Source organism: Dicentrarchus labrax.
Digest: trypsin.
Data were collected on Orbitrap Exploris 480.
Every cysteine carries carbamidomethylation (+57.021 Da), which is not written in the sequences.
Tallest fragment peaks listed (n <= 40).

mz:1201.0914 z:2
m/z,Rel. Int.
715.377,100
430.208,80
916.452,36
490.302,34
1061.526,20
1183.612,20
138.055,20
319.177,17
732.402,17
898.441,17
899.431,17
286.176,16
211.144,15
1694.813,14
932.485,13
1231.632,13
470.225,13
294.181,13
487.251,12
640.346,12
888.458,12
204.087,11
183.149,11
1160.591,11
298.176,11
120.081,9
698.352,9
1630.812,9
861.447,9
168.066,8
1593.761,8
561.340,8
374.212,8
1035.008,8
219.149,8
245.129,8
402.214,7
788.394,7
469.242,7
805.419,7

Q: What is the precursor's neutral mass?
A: The m/z less the proton mass (1.00728), all multiplied by 2, is 2400.168 Da.

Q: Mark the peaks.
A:
- F immonium, 120.081
- internal PL-CO, 183.149
- internal PL, 211.144
- a2, 219.149
- y2, 294.181
- internal SPL, 298.176
- y4, 490.302
- y5, 561.340
- y7-NH3, 715.377
- y7, 732.402
- y8, 861.447
- y9, 932.485
- y10, 1061.526
- y11, 1160.591
- y12, 1231.632
- y15, 1593.761
- y16-CH4SO, 1630.812
- y16, 1694.813

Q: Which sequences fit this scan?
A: FVSPLYTTNM(+15.99)AVEAEGNAPVFK
ID confidence: high
Close rivals: none

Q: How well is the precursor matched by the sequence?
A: The mass error is +0.5 ppm, as the calculated m/z is 1201.0909.

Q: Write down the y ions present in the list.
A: y2, y4, y5, y7, y8, y9, y10, y11, y12, y15 and y16.